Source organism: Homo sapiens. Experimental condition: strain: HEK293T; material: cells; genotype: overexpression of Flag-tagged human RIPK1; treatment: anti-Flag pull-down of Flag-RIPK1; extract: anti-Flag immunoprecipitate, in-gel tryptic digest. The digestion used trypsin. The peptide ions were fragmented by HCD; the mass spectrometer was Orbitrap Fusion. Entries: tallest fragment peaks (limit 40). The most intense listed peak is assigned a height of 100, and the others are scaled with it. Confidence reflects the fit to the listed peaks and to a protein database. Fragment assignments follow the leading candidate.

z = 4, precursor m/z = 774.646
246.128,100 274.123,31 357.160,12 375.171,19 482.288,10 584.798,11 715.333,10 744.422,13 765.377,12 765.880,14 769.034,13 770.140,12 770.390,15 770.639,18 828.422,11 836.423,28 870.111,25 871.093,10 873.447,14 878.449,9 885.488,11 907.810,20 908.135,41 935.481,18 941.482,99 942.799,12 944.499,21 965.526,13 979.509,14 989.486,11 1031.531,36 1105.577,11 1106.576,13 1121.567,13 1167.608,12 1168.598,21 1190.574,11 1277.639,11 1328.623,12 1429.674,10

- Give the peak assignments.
  a2: 246.128
b2: 274.123
b3-H2O: 357.160
b3: 375.171
y4: 482.288
y10^2: 584.798
y12^2: 715.333
y6: 744.422
parent-H2O^4: 770.140
parent-NH3^4: 770.390
parent-NH3^4 M+1: 770.639
y14^2: 828.422
y22^3: 836.423
y23^3: 870.111
y24^3: 907.810
y25^3: 941.482
y8: 944.499
y9: 1031.531
y10: 1168.598
y11: 1328.623
y12: 1429.674

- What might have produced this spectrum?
  C[Carbamidomethyl]LTLTPRPATEAELLTC[Carbamidomethyl]HSAEYVGHLR
Certainty: 99%
Not ruled out: none in contention

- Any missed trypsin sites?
  No.

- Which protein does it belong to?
  Protein deacetylase HDAC6 (HDAC6, Q9UBN7), residues 523 to 549.